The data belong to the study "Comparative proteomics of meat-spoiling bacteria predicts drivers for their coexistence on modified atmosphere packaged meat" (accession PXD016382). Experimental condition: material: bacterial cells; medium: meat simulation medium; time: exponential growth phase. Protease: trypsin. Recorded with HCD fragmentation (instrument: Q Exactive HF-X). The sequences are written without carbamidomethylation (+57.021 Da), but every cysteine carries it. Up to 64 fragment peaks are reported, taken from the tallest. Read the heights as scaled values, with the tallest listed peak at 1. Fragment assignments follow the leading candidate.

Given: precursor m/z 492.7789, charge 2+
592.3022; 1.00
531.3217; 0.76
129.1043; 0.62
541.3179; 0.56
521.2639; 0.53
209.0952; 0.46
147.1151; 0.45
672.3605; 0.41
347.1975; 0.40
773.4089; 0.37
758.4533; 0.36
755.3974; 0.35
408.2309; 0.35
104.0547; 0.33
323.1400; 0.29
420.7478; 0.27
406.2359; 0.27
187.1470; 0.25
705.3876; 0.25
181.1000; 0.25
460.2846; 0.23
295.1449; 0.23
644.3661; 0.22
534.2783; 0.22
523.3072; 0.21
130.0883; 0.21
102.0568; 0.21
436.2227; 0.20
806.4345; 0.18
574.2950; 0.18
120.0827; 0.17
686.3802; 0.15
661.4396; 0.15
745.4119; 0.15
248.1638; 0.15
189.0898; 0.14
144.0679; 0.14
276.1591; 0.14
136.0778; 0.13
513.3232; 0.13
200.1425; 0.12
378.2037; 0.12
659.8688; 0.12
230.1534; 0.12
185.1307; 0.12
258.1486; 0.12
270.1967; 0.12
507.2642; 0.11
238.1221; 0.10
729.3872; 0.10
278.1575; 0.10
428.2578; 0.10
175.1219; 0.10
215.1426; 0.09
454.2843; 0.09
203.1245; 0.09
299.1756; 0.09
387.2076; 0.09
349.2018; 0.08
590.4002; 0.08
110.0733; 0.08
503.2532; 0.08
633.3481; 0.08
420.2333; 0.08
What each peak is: 147.1151 is y1 | 276.1591 is y2 | 347.1975 is y3 | 460.2846 is y4 | 531.3217 is y5 | 758.4533 is y8 | 428.2578 is y9++ | 129.1043 is y1-H2O | 130.0883 is y1-NH3 | 258.1486 is y2-H2O | 209.0952 is b2-H2O | 323.1400 is b4-H2O | 436.2227 is b5-H2O | 507.2642 is b6-H2O | 102.0568 is a1 | 299.1756 is internal GGIA
Top hit: EPGGIAIAEK
Chance of being right: 99%
Alternative assignments: n/a
Modifications: none | Calculated monoisotopic mass: 983.5288 Da | Mass error: +14.7 ppm | Explained intensity: 33% | Bond coverage: 7 of 9 | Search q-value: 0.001 | Protein match: Thymidylate kinase (tmk, A0A1D2KF56) | Location: 41-50 | Protein's organism: Brochothrix thermosphacta